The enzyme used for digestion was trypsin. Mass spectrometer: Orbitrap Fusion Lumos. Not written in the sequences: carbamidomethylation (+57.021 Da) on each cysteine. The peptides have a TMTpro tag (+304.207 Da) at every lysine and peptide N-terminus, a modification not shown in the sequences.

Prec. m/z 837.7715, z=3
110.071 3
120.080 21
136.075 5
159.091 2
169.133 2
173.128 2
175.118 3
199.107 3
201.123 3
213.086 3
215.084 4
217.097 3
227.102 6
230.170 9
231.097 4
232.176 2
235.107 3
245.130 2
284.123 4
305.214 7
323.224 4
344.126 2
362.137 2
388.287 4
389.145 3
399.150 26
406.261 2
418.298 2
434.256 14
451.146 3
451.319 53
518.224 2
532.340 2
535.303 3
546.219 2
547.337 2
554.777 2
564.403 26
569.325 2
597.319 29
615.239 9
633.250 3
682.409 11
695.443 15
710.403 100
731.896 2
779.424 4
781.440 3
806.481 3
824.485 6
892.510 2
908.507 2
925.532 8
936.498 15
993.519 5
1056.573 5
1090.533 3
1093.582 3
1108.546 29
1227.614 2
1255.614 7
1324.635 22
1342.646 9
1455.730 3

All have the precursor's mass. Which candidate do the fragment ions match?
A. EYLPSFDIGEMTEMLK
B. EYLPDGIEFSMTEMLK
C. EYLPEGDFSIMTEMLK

The answer is C. Counting the matched b and y ions gives 10 for A, 10 for B and 15 for C.

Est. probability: 0.99
Interpreted peaks: 451.319 = y(1), 564.403 = y(2), 695.443 = y(3), 824.485 = y(4), 925.532 = y(5), 1056.573 = y(6), 434.256 = b(1), 597.319 = b(2), 710.403 = b(3), 936.498 = b(5), 993.519 = b(6), 1108.546 = b(7), 1255.614 = b(8), 1342.646 = b(9), 1455.730 = b(10), 806.481 = y(4)-H2O, 908.507 = y(5)-NH3, 1090.533 = b(7)-H2O, 1324.635 = b(9)-H2O, 406.261 = a(1), 569.325 = a(2), 682.409 = a(3), 1227.614 = a(8), 173.128 = int. SI-CO, 199.107 = int. PE-CO, 201.123 = int. SI, 213.086 = int. TE-H2O, 217.097 = int. FS-H2O, 227.102 = int. PE, 231.097 = int. TE, 235.107 = int. FS, 245.130 = int. IM, 284.123 = int. PEG, 344.126 = int. MTE-H2O, 362.137 = int. MTE, 399.150 = int. PEGD, 546.219 = int. PEGDF, 633.250 = int. PEGDFS, 120.080 = immonium F, 136.075 = immonium Y, 305.214 = tag ion